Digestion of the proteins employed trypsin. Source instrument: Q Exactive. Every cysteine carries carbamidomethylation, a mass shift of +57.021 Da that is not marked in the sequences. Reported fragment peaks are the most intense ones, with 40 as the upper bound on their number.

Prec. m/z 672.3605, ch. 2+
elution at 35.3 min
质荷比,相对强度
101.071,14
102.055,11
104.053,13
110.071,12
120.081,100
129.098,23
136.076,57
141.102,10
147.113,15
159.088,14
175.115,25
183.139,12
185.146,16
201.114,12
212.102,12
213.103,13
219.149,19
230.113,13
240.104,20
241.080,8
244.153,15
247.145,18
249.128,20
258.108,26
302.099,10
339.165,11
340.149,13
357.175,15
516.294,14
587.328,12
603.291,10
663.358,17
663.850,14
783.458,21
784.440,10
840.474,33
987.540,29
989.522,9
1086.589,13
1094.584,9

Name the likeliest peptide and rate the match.
QEVFGPVAPLMR
Est. probability: 99%
Alternatives: none

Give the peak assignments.
101.07 is a1+, 102.06 is immonium E, 104.05 is immonium M, 120.08 is immonium F, 219.15 is int. VF-CO, 230.11 is a2+, 241.08 is b2-NH3+, 247.15 is int. VF, 258.11 is b2+, 339.17 is b3-H2O+, 340.15 is b3-NH3+, 357.18 is b3+, 516.29 is y4+, 587.33 is y5+, 663.36 is p-H2O++, 663.85 is p-NH3++, 783.46 is y7+, 840.47 is y8+, 987.54 is y9+

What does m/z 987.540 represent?
The peak at m/z 987.540 belongs to y9+, i.e. the last 9 residues (FGPVAPLMR), charge 1+.